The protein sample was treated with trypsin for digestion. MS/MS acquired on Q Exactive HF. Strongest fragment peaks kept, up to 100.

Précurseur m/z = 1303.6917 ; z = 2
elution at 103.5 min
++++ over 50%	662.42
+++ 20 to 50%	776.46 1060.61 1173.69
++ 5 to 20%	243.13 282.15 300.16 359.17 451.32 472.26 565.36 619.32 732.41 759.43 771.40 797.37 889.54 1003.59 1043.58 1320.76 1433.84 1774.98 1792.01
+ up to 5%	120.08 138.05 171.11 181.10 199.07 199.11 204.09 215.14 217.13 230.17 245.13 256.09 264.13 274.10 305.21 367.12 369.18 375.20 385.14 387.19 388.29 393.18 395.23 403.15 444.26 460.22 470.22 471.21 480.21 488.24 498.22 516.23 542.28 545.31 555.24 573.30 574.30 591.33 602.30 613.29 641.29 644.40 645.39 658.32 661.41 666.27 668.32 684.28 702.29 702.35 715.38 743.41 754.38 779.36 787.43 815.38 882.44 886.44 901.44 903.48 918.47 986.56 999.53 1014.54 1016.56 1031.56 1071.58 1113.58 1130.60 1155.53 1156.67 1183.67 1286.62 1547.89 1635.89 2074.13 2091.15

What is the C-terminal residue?
Lysine, i.e. K.

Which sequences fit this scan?
IEGSEPTTPFNLFIGNLNPNK(+304.21) [confident, 99%]

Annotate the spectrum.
{"120.08": "immonium F", "171.11": "int IG", "181.10": "int PT-H2O", "199.11": "int PT", "215.14": "a2", "217.13": "int PF-CO", "243.13": "b2", "245.13": "int PF", "256.09": "int EGS-H2O", "274.10": "int EGS", "282.15": "b3-H2O", "300.16": "b3", "305.21": "tag ion", "359.17": "int PFN", "369.18": "b4-H2O", "375.20": "int FNL", "387.19": "b4", "403.15": "int EGSE", "451.32": "y1", "460.22": "int TPFN", "472.26": "int PFNL", "488.24": "a5", "498.22": "b5-H2O", "516.23": "b5", "565.36": "y2", "619.32": "int PFNLF", "644.40": "y3-H2O", "645.39": "y3-NH3", "658.32": "int PTTPFN", "662.42": "y3", "732.41": "int PFNLFI", "759.43": "y4-NH3", "776.46": "y4", "797.37": "b8-H2O", "815.38": "b8", "889.54": "y5", "986.56": "y6-NH3", "1003.59": "y6", "1043.58": "y7-NH3", "1060.61": "y7", "1155.53": "b11-H2O", "1156.67": "y8-NH3", "1173.69": "y8", "1286.62": "b12", "1320.76": "y9", "1433.84": "y10", "1547.89": "y11", "1774.98": "y13-NH3", "1792.01": "y13", "2074.13": "y16-NH3", "2091.15": "y16"}